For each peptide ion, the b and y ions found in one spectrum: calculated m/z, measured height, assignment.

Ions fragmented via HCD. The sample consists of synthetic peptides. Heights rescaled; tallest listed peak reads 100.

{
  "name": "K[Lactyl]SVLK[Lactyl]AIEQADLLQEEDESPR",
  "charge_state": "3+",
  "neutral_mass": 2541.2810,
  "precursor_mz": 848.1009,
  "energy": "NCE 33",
  "msms": [[175.119, 59, "y1"], [272.172, 21, "y2"], [288.155, 6, "b2"], [350.716, 5, "b5++"], [359.204, 32, "y3"], [386.234, 5, "b6++"], [387.224, 19, "b3"], [442.776, 7, "b7++"], [488.246, 30, "y4"], [500.308, 12, "b4"], [507.298, 7, "b8++"], [603.273, 25, "y5"], [606.845, 10, "b10++"], [700.424, 19, "b5"], [732.316, 35, "y6"], [771.461, 39, "b6"], [861.358, 71, "y7"], [884.545, 25, "b7"], [989.417, 100, "y8"], [1013.588, 14, "b8"], [1102.501, 47, "y9"], [1215.585, 10, "y10"], [1327.710, 26, "b11"], [1330.612, 22, "y11"], [1401.649, 13, "y12"], [1529.708, 7, "y13"]]
}

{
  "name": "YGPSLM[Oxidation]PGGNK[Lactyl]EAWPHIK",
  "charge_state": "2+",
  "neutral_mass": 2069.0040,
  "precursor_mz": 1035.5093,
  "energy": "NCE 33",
  "msms": [[147.113, 3, "y1"], [260.197, 7, "y2"], [397.256, 12, "y3"], [405.177, 3, "b4"], [494.309, 80, "y4"], [665.296, 5, "b6"], [680.388, 12, "y5"], [703.365, 13, "y12++"], [751.425, 11, "y6"], [880.468, 6, "y7"], [925.467, 3, "y16++"], [1080.584, 4, "y8"], [1194.627, 4, "y9"], [1251.648, 5, "y10"], [1308.670, 9, "y11"], [1405.722, 100, "y12"], [1552.758, 7, "y13"]]
}

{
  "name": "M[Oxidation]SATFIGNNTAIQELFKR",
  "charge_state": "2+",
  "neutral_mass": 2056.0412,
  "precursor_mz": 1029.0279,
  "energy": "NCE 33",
  "msms": [[175.119, 100, "y1"], [303.214, 11, "y2"], [450.282, 13, "y3"], [563.366, 14, "y4"], [692.409, 16, "y5"], [820.468, 37, "y6"], [933.552, 39, "y7"], [1004.589, 41, "y8"], [1105.636, 48, "y9"], [1390.744, 62, "y12"]]
}

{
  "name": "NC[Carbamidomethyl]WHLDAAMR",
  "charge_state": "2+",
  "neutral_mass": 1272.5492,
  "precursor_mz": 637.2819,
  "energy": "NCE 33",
  "msms": [[175.119, 50, "y1"], [275.081, 56, "b2"], [306.159, 5, "y2"], [377.197, 8, "y3"], [407.205, 36, "y7++"], [448.234, 44, "y4"], [461.160, 17, "b3"], [500.245, 11, "y8++"], [563.261, 52, "y5"], [580.260, 11, "y9++"], [598.219, 12, "b4"], [676.345, 81, "y6"], [711.303, 5, "b5"], [813.404, 100, "y7"], [826.330, 6, "b6"], [968.404, 3, "b8"], [999.483, 46, "y8"]]
}

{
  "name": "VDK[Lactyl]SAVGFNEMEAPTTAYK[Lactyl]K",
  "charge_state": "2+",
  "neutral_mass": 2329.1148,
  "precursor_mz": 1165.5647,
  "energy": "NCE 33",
  "msms": [[147.113, 8, "y1"], [215.103, 8, "b2"], [347.229, 64, "y2"], [415.219, 46, "b3"], [510.292, 39, "y3"], [573.288, 17, "b5"], [581.329, 26, "y4"], [682.377, 18, "y5"], [880.477, 100, "y7"], [951.515, 31, "y8"], [1080.557, 18, "y9"], [1211.598, 18, "y10"], [1340.640, 6, "y11"], [1454.683, 8, "y12"], [1658.773, 17, "y14"], [1757.841, 8, "y15"]]
}

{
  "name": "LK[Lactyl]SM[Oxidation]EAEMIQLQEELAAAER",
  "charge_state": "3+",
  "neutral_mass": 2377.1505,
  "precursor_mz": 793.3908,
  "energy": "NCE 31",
  "msms": [[175.119, 46, "y1"], [314.207, 23, "b2"], [339.162, 7, "b5++"], [374.681, 51, "b6++"], [446.236, 15, "y4"], [504.722, 38, "b8++"], [517.273, 40, "y5"], [561.264, 12, "b9++"], [630.357, 5, "y6"], [677.317, 11, "b5"], [759.400, 86, "y7"], [888.442, 38, "y8"], [1008.438, 63, "b8"], [1016.501, 100, "y9"], [1129.585, 18, "y10"], [1249.580, 11, "b10"], [1257.643, 37, "y11"]]
}

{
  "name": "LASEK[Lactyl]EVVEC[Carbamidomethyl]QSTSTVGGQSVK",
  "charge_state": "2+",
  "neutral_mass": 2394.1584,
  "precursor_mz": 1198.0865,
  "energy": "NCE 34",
  "msms": [[147.113, 18, "y1"], [333.213, 21, "y3"], [518.293, 33, "y5"], [575.315, 100, "y6"], [601.319, 21, "b5"], [674.383, 23, "y7"], [730.362, 28, "b6"], [775.431, 22, "y8"], [862.463, 31, "y9"], [963.511, 28, "y10"], [1050.543, 79, "y11"]]
}

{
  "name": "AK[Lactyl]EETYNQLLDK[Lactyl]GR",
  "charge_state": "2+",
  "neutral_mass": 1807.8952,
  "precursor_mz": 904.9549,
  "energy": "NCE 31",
  "msms": [[175.119, 49, "y1"], [232.140, 30, "y2"], [272.160, 100, "b2"], [401.203, 28, "b3"], [432.257, 28, "y3"], [451.259, 1, "y7++"], [530.246, 5, "b4"], [547.283, 50, "y4"], [631.293, 6, "b5"], [640.336, 5, "y10++"], [660.367, 12, "y5"], [689.330, 6, "b11++"], [773.452, 27, "y6"], [901.510, 17, "y7"], [908.400, 8, "b7"], [1015.553, 30, "y8"], [1149.542, 4, "b9"], [1178.616, 42, "y9"], [1262.626, 2, "b10"], [1279.664, 27, "y10"], [1408.707, 11, "y11"], [1537.749, 21, "y12"]]
}

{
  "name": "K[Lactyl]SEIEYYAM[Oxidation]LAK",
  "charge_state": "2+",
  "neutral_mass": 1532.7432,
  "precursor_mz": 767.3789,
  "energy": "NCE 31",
  "msms": [[147.113, 32, "y1"], [218.150, 30, "y2"], [288.155, 96, "b2"], [331.234, 19, "y3"], [417.198, 100, "b3"], [478.269, 20, "y4"], [493.229, 7, "b7++"], [528.748, 6, "b8++"], [530.282, 14, "b4"], [549.307, 28, "y5"], [559.284, 1, "y9++"], [659.325, 8, "b5"], [667.321, 1, "y11++"], [712.370, 41, "y6"], [822.388, 5, "b6"], [875.433, 32, "y7"], [985.451, 4, "b7"], [1004.476, 47, "y8"], [1056.488, 3, "b8"], [1117.560, 34, "y9"], [1246.602, 16, "y10"], [1333.634, 24, "y11"]]
}

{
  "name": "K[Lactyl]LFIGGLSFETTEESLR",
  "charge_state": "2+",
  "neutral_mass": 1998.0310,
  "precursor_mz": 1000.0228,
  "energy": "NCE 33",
  "msms": [[175.119, 14, "y1"], [288.203, 10, "y2"], [314.207, 50, "b2"], [375.235, 6, "y3"], [461.276, 77, "b3"], [504.278, 7, "y4"], [518.297, 2, "b9++"], [574.360, 2, "b4"], [633.320, 4, "y5"], [688.403, 3, "b6"], [734.368, 5, "y6"], [801.487, 1, "b7"], [835.416, 12, "y7"], [964.458, 12, "y8"], [1111.527, 17, "y9"], [1198.559, 40, "y10"], [1311.643, 10, "y11"], [1368.664, 27, "y12"], [1425.686, 100, "y13"], [1538.770, 36, "y14"], [1624.810, 1, "b14"], [1685.838, 28, "y15"], [1798.922, 3, "y16"]]
}

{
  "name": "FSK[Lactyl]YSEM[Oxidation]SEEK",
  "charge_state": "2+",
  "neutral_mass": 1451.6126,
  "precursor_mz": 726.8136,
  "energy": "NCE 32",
  "msms": [[147.113, 23, "y1"], [235.108, 14, "b2"], [276.155, 21, "y2"], [405.198, 4, "y3"], [428.174, 1, "y7++"], [435.224, 28, "b3"], [492.230, 11, "y4"], [509.705, 2, "y8++"], [589.240, 1, "b9++"], [598.287, 4, "b4"], [609.763, 16, "y9++"], [639.265, 11, "y5"], [653.279, 3, "y10++"], [768.308, 16, "y6"], [814.362, 1, "b6"], [855.340, 100, "y7"], [1018.403, 88, "y8"], [1177.472, 1, "b9"], [1218.519, 11, "y9"], [1305.552, 9, "y10"]]
}

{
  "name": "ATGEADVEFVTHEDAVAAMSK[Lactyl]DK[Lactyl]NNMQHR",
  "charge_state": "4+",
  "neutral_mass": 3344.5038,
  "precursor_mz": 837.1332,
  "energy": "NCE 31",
  "msms": [[156.593, 1, "y2++"], [173.092, 100, "b2"], [175.119, 41, "y1"], [230.114, 7, "b3"], [286.142, 9, "y4++"], [312.178, 37, "y2"], [343.164, 5, "y5++"], [359.156, 17, "b4"], [372.173, 1, "y8+++"], [400.185, 5, "y6++"], [430.193, 7, "b5"], [440.236, 21, "y3"], [500.243, 12, "y7++"], [535.249, 2, "y12+++"], [545.220, 11, "b6"], [557.757, 10, "y8++"], [571.277, 14, "y4"], [629.291, 1, "b12++"], [644.289, 1, "b7"], [657.815, 13, "y9++"], [685.320, 17, "y5"], [696.986, 1, "y17+++"], [701.331, 21, "y10++"], [742.672, 6, "y18+++"], [766.851, 13, "y11++"], [776.355, 12, "y19+++"], [786.844, 1, "b15++"], [799.363, 25, "y6"], [802.369, 8, "y12++"], [837.888, 81, "y13++"], [858.401, 12, "y21+++"], [871.897, 1, "b17++"], [887.422, 7, "y14++"], [901.415, 17, "y22+++"], [907.416, 3, "b18++"], [922.941, 4, "y15++"], [934.438, 12, "y23+++"], [972.780, 17, "y24+++"], [972.936, 1, "b19++"], [980.454, 11, "y16++"], [996.459, 40, "y25+++"], [999.479, 19, "y7"], [1019.468, 2, "b10"], [1039.473, 9, "y26+++"], [1044.975, 7, "y17++"], [1058.480, 22, "y27+++"], [1113.505, 23, "y18++"], [1114.506, 31, "y8"], [1116.510, 6, "b21++"], [1120.516, 2, "b11"], [1164.029, 37, "y19++"], [1213.563, 10, "y20++"], [1287.097, 5, "y21++"], [1314.622, 17, "y9"], [1351.619, 7, "y22++"], [1386.617, 4, "b13"], [1401.153, 2, "y23++"], [1401.654, 35, "y10"], [1458.666, 3, "y24++"], [1501.644, 1, "b14"], [1517.674, 1, "b27++"], [1532.694, 10, "y11"], [1603.732, 6, "y12"], [1674.769, 6, "y13"], [1773.837, 1, "y14"], [1844.874, 1, "y15"], [1959.901, 1, "y16"]]
}